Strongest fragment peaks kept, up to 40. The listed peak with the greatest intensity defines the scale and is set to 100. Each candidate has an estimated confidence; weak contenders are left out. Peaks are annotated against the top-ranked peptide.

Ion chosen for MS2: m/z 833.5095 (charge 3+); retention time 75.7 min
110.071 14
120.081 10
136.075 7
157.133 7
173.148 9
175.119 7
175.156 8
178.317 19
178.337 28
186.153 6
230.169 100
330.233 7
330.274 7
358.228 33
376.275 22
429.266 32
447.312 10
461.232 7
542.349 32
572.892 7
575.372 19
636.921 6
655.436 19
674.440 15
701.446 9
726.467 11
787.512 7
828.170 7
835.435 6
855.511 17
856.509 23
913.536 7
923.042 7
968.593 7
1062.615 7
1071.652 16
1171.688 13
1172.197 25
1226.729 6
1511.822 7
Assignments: 376.28 y1; 447.31 y2; 575.37 y3; 674.44 y4; 787.51 y5; 572.89 y6^2+; 636.92 y7^2+; 701.45 y8^2+; 358.23 b1; 429.27 b2; 542.35 b3; 655.44 b4; 726.47 b5; 855.51 b6; 968.59 b7; 856.51 b11^2+; 913.54 y12-H2O^2+; 330.23 a1; 230.17 tag ion
Best match: (+229.16)-QALLAELEEQK(+229.16)IVQAK(+229.16)
Match probability: 0.99
Next best: none found
Calculated mass: 2497.5088 Da | Precursor mass error: -0.9 ppm | Bonds covered: 15 of 15 | Protein match: Protein MIS12 homolog (MIS12, Q9H081) | Residues: 136-151 | Taxon: Homo sapiens | Order not fixed by the main ion series: none

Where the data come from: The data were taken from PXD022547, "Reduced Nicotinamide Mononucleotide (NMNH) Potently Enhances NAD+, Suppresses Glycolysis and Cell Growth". organism=Homo sapiens. Digestion: trypsin. These are HCD spectra acquired on Orbitrap Fusion Lumos.